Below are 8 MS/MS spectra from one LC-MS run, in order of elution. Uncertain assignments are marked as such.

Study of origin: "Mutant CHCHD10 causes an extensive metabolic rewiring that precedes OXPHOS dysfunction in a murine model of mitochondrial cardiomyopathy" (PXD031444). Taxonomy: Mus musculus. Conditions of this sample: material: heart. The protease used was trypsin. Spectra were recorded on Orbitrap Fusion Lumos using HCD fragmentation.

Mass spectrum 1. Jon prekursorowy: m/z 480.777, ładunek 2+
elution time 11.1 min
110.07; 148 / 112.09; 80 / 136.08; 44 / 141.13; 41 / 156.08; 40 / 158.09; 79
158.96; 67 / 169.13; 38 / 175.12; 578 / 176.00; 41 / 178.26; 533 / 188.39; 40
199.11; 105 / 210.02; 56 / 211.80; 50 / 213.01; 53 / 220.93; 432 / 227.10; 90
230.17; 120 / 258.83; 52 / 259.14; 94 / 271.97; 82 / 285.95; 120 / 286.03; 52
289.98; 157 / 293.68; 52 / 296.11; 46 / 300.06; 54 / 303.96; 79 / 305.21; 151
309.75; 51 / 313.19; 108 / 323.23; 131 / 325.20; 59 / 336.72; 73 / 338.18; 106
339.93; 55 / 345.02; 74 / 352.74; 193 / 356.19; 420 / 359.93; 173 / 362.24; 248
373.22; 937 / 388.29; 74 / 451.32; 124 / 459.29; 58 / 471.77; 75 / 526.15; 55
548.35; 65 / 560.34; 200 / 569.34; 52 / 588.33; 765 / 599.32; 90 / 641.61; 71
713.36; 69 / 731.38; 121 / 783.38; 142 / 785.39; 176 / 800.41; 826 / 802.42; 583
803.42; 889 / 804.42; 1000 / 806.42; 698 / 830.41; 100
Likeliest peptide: not identified
Neutral mass: 959.539 Da

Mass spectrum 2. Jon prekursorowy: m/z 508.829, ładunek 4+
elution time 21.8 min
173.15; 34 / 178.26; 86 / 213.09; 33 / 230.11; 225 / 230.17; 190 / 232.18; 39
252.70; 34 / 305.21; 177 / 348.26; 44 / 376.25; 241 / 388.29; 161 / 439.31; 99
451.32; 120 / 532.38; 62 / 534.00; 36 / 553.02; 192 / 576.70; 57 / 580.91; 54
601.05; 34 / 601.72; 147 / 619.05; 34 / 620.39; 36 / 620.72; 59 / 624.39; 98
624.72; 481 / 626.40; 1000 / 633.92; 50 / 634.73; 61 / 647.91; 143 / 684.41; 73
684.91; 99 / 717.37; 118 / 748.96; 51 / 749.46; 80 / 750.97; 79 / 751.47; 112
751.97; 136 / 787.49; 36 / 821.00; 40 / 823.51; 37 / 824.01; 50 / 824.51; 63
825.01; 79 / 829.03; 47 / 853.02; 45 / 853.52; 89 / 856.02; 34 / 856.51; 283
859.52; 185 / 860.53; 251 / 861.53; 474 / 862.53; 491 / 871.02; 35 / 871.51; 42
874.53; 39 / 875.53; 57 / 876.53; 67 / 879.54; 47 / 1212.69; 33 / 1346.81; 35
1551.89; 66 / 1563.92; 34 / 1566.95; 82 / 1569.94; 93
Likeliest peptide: (tmtpro)-APEDK(tmtpro)K(tmtpro)K(tmtpro) (confidence 30%)
Neutral mass: 2031.287 Da
Peak identities:
451.32  y1 +K(tmtpro)
439.31  y3+++ +K(tmtpro)K(tmtpro)
829.03  y6++ +PED
553.02  y6+++
376.25  b1 +(tmtpro)-A
717.37  b4 +PED
348.26  a1
305.21  whole tag

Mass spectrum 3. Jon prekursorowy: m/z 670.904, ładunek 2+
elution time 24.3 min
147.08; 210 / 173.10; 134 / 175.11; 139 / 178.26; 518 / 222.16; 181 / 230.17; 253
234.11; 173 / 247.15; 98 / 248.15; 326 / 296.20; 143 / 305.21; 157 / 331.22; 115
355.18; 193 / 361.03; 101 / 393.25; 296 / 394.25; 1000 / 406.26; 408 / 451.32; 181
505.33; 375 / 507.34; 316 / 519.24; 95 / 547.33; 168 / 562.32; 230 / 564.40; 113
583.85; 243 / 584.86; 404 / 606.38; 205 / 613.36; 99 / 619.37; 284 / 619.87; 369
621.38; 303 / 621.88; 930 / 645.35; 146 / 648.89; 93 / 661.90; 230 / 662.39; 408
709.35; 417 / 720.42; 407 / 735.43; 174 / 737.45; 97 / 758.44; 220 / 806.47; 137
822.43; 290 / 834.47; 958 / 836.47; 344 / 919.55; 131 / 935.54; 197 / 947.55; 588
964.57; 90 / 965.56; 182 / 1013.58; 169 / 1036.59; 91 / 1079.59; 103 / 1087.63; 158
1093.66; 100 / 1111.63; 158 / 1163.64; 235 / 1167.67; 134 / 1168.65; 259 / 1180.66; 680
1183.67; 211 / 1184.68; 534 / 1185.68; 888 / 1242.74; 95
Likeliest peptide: no peptide assigned
Neutral mass: 1339.793 Da

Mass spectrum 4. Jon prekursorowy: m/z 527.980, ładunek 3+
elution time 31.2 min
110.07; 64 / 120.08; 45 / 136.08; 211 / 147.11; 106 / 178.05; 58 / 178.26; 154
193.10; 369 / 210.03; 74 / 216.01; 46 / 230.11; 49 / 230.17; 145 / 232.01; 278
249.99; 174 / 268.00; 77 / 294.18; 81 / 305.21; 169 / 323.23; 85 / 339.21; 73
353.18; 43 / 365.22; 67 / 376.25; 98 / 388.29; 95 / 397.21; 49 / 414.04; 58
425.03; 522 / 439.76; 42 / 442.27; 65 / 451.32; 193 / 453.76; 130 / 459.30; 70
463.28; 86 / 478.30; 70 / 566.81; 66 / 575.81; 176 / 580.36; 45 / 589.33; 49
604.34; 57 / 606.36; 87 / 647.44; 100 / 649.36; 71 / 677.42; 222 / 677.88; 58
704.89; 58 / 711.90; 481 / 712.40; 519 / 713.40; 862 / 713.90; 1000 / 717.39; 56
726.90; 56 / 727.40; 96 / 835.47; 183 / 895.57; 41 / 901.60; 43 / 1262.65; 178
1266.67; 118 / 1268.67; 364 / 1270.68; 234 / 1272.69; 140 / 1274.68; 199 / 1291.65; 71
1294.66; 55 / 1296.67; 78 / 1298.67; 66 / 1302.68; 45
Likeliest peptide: not identified
Neutral mass: 1580.918 Da

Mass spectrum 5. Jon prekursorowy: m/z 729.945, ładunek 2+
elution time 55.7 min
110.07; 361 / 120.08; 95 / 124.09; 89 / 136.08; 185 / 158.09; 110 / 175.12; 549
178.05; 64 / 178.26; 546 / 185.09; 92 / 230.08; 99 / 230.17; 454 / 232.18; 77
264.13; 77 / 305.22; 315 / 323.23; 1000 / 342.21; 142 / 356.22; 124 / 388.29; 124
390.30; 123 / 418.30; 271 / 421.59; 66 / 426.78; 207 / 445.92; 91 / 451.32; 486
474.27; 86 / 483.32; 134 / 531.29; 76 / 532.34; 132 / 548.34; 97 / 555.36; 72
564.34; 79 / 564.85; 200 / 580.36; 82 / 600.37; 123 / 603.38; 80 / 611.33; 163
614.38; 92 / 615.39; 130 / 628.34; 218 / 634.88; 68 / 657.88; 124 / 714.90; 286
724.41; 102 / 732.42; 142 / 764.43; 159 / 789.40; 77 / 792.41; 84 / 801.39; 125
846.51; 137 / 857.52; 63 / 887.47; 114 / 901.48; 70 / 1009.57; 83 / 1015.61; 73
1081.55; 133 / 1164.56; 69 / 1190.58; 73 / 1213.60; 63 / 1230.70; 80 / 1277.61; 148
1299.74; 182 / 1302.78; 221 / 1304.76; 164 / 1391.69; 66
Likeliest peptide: (tmtpro)-LNAELYK(tmtpro) (confidence 75%)
Neutral mass: 1457.875 Da
Peak identities:
451.32  y1 +K(tmtpro)
614.38  y2 +Y
418.30  b1 +(tmtpro)-L
532.34  b2 +N
603.38  b3 +A
732.42  b4 +E
390.30  a1
136.08  imm. Y
305.22  whole tag

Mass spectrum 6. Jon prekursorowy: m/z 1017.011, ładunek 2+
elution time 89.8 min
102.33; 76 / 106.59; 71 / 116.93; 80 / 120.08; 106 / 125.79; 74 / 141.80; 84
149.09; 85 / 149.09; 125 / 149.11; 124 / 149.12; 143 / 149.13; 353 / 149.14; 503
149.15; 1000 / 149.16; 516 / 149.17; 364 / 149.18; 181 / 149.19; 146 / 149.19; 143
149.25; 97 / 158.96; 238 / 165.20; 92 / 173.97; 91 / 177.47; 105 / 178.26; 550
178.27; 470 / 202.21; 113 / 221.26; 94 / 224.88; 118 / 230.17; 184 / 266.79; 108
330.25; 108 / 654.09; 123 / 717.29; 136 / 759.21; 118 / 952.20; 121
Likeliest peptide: unassigned
Neutral mass: 2032.007 Da

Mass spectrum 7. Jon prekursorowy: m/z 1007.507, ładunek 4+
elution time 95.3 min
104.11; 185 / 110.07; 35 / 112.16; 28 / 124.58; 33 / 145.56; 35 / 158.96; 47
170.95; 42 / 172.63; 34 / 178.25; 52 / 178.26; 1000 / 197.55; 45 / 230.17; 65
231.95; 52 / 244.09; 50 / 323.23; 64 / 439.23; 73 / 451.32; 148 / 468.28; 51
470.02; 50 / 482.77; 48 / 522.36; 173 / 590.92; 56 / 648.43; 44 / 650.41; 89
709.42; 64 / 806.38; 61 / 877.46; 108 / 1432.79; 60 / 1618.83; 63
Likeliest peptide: unidentified
Neutral mass: 4025.999 Da

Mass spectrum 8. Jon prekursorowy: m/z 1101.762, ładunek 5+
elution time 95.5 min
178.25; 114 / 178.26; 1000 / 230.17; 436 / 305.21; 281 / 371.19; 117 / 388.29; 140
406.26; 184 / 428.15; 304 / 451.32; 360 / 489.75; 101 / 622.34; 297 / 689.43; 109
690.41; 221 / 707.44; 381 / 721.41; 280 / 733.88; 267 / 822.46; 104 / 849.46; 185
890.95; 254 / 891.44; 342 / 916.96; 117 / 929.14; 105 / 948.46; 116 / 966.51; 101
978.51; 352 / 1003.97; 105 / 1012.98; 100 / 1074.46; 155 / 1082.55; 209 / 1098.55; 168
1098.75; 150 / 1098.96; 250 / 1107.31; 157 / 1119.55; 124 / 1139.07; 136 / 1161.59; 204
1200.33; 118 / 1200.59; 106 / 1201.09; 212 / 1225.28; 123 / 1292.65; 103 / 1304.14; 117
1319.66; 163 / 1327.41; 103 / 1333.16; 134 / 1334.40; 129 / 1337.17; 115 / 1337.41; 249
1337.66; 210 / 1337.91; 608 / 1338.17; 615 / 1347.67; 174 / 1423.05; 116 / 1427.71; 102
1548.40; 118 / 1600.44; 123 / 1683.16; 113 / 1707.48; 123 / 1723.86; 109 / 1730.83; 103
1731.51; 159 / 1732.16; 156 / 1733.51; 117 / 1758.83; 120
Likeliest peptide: unknown
Neutral mass: 5503.774 Da